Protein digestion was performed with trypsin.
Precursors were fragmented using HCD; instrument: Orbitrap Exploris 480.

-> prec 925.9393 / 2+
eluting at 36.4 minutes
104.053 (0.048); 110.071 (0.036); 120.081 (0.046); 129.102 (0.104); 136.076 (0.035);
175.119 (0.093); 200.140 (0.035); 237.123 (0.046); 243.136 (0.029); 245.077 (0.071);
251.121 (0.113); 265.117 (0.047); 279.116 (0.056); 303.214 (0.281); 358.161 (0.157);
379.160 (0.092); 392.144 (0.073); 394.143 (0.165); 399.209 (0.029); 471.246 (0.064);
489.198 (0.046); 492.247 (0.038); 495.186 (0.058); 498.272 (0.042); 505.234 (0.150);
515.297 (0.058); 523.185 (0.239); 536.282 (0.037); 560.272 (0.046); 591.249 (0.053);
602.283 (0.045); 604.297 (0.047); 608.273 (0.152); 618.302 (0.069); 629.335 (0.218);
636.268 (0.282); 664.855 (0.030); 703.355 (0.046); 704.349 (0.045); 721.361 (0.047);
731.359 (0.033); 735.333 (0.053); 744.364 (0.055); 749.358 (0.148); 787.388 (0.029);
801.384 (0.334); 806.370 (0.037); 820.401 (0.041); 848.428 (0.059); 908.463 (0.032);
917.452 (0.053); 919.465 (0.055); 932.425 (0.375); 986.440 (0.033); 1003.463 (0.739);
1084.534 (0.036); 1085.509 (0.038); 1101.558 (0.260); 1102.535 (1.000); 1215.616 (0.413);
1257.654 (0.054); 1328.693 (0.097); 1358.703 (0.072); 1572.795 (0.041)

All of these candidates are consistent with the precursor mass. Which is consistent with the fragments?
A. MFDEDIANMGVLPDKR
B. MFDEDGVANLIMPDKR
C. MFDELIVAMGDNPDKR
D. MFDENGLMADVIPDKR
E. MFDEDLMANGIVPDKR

C fits best. b and y ions with a match: 9 for A, 9 for B, 19 for C, 9 for D and 9 for E.

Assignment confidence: confident, 99%
Fragment annotation: y1 +R = 175.119; y2 +K = 303.214; y4 +PD = 515.297; y5 +N = 629.335; y6 +D = 744.364; y7 +G = 801.384; y8 +M = 932.425; y9 +A = 1003.463; y10 +V = 1102.535; y11 +I = 1215.616; y12 +L = 1328.693; y12++ = 664.855; b2 +MF = 279.116; b3 +D = 394.143; b4 +E = 523.185; b5 +L = 636.268; b6 +I = 749.358; b7 +V = 848.428; b8 +A = 919.465; y4-NH3 = 498.272; y9-NH3 = 986.440; y10-H2O = 1084.534; y10-NH3 = 1085.509; a2 = 251.121; a5 = 608.273; a6 = 721.361; internal EL = 243.136; internal DE = 245.077; internal DEL = 358.161; internal FDE = 392.144; internal DELI = 471.246; immonium M = 104.053; immonium F = 120.081